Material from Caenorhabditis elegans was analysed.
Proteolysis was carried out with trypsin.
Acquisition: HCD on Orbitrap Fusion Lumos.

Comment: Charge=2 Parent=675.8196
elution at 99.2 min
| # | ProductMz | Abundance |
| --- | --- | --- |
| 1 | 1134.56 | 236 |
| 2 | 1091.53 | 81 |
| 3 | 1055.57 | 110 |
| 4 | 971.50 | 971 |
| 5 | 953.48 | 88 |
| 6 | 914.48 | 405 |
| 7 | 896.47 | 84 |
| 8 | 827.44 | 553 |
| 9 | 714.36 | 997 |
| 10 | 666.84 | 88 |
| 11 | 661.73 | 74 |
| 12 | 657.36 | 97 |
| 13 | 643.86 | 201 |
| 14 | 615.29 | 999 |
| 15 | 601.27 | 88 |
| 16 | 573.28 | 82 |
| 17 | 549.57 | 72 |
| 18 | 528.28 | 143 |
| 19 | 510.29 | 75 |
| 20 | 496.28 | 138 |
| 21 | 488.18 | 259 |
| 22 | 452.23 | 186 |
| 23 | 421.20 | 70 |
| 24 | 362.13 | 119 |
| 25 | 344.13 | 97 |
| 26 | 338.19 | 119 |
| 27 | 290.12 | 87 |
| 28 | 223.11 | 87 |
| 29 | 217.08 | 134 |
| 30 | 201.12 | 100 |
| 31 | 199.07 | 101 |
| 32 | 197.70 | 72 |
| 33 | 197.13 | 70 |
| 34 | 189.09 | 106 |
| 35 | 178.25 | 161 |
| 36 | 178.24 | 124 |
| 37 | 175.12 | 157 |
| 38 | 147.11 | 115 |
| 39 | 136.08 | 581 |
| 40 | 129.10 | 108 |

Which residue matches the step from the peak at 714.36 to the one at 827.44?
Observed 113.08, residue mass 113.08, matched to leucine or isoleucine (L/I).

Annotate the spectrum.
immonium Y (136.08); y1 (175.12); a2 (189.09); b2-18 (199.07); SL internal (201.12); b2 (217.08); y2 (338.19); b3-18 (362.13); y3 (452.23); y4 (615.29); y5 (714.36); y6 (827.44); y7-18 (896.47); y7 (914.48); y8 (971.50); y9 (1134.56)

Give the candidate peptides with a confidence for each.
1. ESYGSLVYNYR (very strong)

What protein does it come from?
D-aspartate oxidase 3 (ddo-3, O01739), residues 123 to 133.